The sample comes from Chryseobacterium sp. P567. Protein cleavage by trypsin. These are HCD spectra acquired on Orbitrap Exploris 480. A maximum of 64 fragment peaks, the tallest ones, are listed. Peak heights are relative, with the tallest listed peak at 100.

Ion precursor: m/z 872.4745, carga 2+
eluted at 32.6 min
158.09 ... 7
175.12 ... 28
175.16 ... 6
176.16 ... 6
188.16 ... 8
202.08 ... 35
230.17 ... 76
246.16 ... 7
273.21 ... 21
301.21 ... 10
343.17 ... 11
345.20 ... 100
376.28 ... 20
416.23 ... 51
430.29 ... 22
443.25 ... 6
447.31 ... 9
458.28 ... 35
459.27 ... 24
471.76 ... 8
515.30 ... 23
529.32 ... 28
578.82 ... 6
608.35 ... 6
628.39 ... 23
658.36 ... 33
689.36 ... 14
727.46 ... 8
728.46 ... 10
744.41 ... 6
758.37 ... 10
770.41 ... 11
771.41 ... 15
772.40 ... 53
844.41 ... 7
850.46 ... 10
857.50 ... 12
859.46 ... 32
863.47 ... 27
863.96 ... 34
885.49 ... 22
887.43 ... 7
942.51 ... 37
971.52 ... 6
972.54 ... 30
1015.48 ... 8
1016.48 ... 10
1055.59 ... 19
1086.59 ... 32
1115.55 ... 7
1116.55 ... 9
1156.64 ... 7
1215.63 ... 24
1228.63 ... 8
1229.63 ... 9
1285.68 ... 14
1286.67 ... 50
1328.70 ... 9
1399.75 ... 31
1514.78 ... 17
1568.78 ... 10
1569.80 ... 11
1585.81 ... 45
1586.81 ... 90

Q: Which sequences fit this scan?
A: (tmt)-DIAENLGITEVNAR - 99%

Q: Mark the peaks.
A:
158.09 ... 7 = y1-NH3
175.12 ... 28 = y1
175.16 ... 6 = none
176.16 ... 6 = none
188.16 ... 8 = none
202.08 ... 35 = none
230.17 ... 76 = tag ion
246.16 ... 7 = y2
273.21 ... 21 = none
301.21 ... 10 = none
343.17 ... 11 = y3-NH3
345.20 ... 100 = b1
376.28 ... 20 = none
416.23 ... 51 = none
430.29 ... 22 = a2
443.25 ... 6 = internal ITEV
447.31 ... 9 = none
458.28 ... 35 = b2
459.27 ... 24 = y4
471.76 ... 8 = none
515.30 ... 23 = none
529.32 ... 28 = b3
578.82 ... 6 = none
608.35 ... 6 = none
628.39 ... 23 = none
658.36 ... 33 = b4
689.36 ... 14 = y6
727.46 ... 8 = none
728.46 ... 10 = none
744.41 ... 6 = a5
758.37 ... 10 = none
770.41 ... 11 = none
771.41 ... 15 = none
772.40 ... 53 = b5
844.41 ... 7 = none
850.46 ... 10 = none
857.50 ... 12 = none
859.46 ... 32 = y8
863.47 ... 27 = prec-H2O++
863.96 ... 34 = prec-NH3++
885.49 ... 22 = b6
887.43 ... 7 = none
942.51 ... 37 = b7
971.52 ... 6 = none
972.54 ... 30 = none
1015.48 ... 8 = none
1016.48 ... 10 = none
1055.59 ... 19 = b8
1086.59 ... 32 = y10
1115.55 ... 7 = none
1116.55 ... 9 = none
1156.64 ... 7 = b9
1215.63 ... 24 = y11
1228.63 ... 8 = none
1229.63 ... 9 = none
1285.68 ... 14 = b10
1286.67 ... 50 = y12
1328.70 ... 9 = none
1399.75 ... 31 = y13
1514.78 ... 17 = none
1568.78 ... 10 = none
1569.80 ... 11 = none
1585.81 ... 45 = none
1586.81 ... 90 = none
Further peaks fit a co-eluting peptide: (tmt)-ADVLVEDYC(cam)AK(tmt) (2+), giving y1 at 376.28, b2 at 416.23, y2 at 447.31, b3 at 515.30, b4 at 628.39, b5 at 727.46, y4 at 770.41, b7 at 971.52